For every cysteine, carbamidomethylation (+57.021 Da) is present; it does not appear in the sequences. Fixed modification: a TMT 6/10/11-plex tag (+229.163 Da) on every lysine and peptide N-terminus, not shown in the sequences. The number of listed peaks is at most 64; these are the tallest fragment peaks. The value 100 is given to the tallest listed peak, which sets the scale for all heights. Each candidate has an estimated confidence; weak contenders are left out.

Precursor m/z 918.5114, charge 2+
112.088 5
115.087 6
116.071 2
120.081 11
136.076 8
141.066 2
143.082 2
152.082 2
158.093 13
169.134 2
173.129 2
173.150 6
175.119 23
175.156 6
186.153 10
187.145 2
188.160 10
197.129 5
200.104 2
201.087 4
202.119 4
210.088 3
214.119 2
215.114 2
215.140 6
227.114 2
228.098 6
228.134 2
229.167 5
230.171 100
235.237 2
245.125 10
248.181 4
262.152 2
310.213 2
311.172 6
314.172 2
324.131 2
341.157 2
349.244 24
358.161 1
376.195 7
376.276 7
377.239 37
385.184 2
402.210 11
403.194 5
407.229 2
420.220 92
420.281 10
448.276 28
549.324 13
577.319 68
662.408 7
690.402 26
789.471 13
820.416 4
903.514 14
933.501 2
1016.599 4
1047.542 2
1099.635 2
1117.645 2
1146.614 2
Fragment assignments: 175.119 [y1]; 262.152 [y2]; 420.220 [y4]; 820.416 [y8]; 933.501 [y9]; 1047.542 [y10]; 1146.614 [y11]; 377.239 [b1]; 448.276 [b2]; 577.319 [b3]; 690.402 [b4]; 789.471 [b5]; 903.514 [b6]; 1016.599 [b7]; 1117.645 [b8]; 158.093 [y1-NH3]; 245.125 [y2-NH3]; 402.210 [y4-H2O]; 403.194 [y4-NH3]; 1099.635 [b8-H2O]; 349.244 [a1]; 420.281 [a2]; 549.324 [a3]; 662.408 [a4]; 187.145 [int(LT-CO)]; 197.129 [int(LT-H2O)]; 201.087 [int(AE)]; 214.119 [int(VN)]; 215.140 [int(LT)]; 228.134 [int(NL)]; 314.172 [int(AEI)]; 112.088 [immonium R-NH3]; 120.081 [immonium F]; 230.171 [intact tag]
Peptide candidates:
1. FAEIVNLTLADGTSR: secure, 99%
Molecular formula: C78[13C]4H135N20[15N]O26
Precursor error: +4.9 ppm
Protein match: Vacuolar proton pump subunit B (ATPVB, R1ESF0)
Protein positions: 42-56
Observed mass: 1835.008 Da

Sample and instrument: Sample species: Emiliania huxleyi. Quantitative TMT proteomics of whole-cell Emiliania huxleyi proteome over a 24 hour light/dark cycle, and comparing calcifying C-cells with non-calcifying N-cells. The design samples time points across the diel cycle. Proteolysis: trypsin. Mass spectrometer Q Exactive HF, fragmentation HCD.